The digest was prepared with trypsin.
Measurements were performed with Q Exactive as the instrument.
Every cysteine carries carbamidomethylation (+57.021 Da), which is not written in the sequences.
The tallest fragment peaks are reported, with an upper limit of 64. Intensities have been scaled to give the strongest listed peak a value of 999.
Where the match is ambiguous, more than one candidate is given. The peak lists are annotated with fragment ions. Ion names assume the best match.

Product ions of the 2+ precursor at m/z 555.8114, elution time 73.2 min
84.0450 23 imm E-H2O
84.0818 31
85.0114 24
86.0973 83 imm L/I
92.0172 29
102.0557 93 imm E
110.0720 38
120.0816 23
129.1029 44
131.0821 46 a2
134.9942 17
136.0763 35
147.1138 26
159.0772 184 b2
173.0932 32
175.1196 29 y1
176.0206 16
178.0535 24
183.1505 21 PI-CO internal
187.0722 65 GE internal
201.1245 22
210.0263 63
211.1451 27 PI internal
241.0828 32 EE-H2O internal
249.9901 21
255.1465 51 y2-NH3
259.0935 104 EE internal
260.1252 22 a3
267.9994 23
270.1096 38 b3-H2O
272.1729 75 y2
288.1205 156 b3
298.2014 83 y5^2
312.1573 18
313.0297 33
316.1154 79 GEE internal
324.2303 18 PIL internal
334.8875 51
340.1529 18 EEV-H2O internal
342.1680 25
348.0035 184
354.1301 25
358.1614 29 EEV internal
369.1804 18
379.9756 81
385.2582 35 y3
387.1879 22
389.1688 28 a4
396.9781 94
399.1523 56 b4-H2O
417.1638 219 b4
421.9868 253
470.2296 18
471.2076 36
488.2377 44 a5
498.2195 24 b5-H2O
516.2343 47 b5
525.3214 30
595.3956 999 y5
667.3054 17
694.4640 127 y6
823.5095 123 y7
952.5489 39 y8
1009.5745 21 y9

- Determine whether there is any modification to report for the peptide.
  No, none.

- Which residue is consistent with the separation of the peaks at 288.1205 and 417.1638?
  The interval measures 129.0433 and matches glutamate (E), residue mass 129.0426.

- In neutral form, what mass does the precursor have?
  Applying (m/z − 1.00728) × 2 yields 1109.608 Da.

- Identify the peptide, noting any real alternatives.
  TGEEVPILPR
Confidence: 0.99

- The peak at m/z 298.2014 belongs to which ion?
  Assignment for m/z 298.2014: y5^2, i.e. the last 5 residues (PILPR), charge 2+.

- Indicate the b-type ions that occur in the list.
  b2, b3, b4 and b5.